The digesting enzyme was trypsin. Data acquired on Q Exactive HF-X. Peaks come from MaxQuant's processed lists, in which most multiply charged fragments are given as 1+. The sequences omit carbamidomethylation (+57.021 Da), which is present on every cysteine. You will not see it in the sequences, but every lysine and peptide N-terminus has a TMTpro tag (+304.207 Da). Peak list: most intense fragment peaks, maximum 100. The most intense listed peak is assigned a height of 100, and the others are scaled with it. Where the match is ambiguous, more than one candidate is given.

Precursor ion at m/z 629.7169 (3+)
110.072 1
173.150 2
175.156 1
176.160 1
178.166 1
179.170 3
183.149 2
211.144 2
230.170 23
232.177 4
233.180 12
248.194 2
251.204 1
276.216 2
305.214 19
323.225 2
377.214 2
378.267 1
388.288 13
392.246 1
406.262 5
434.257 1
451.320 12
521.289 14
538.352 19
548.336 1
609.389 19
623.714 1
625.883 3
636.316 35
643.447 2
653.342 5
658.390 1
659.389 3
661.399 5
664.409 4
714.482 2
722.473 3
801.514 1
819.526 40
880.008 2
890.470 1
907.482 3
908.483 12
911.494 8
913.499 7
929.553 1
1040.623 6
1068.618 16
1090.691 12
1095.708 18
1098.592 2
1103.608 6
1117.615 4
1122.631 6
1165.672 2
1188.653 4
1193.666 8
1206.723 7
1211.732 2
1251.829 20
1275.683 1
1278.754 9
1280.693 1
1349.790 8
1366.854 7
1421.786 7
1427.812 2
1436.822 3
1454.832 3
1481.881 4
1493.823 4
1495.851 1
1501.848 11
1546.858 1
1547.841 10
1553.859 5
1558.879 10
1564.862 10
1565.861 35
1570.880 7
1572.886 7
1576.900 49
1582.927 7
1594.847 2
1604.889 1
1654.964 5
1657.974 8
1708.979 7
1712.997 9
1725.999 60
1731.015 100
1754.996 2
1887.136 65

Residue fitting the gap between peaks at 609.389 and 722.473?
A gap of 113.084 fits leucine or isoleucine (L/I), residue mass 113.084.

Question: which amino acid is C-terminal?
K, lysine.

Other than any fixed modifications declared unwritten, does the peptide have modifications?
None.

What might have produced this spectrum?
TDDKPLASK
Match probability: 0.99

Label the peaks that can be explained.
1887.136 is p; 819.526 is y5; 636.316 is b3; 1251.829 is y6; 609.389 is y3; 538.352 is y2; 305.214 is tag ion; 1068.618 is b4; 521.289 is b2; 451.320 is y1; 1278.754 is b6; 1349.790 is b7; 1366.854 is y7; 1040.623 is a4; 406.262 is b1; 1481.881 is y8; 1436.822 is b8; 722.473 is y4; 643.447 is int. KPL; 1165.672 is b5; 714.482 is int. KPLA; 801.514 is y5-H2O; 623.714 is p-H2O 3+; 378.267 is a1